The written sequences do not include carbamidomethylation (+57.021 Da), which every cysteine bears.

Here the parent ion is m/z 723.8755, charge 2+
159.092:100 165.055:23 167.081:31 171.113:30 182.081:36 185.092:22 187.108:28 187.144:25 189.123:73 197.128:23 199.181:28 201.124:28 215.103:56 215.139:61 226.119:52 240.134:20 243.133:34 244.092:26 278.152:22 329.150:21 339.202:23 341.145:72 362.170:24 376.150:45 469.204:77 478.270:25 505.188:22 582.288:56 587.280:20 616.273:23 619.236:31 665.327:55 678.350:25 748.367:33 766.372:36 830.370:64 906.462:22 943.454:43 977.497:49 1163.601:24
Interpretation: VDFPQDQLTTLIG (prob. 99%)
Modified residues: none | Formula: C65H103N15O22 | Precursor mass error: -2.6 ppm | Protein match: Malate dehydrogenase (MDH2, F6TYW4) | Position in protein: 216-228 | Taxon: Equus caballus | Observed mass: 1445.736 Da | Specificity: one end was not made by the enzyme
Marked peaks:
469.204,int PQDQ
189.123,y2
341.145,int PQD
830.370,b7
582.288,int PQDQL
215.103,b2
943.454,b8
171.113,y2-18
187.108,a2
362.170,b3
587.280,b5

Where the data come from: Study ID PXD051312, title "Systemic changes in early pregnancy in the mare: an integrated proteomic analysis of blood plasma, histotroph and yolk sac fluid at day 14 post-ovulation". The specimen is from Equus caballus. Proteins were subjected to digestion with trypsin. How were the ions fragmented? By HCD.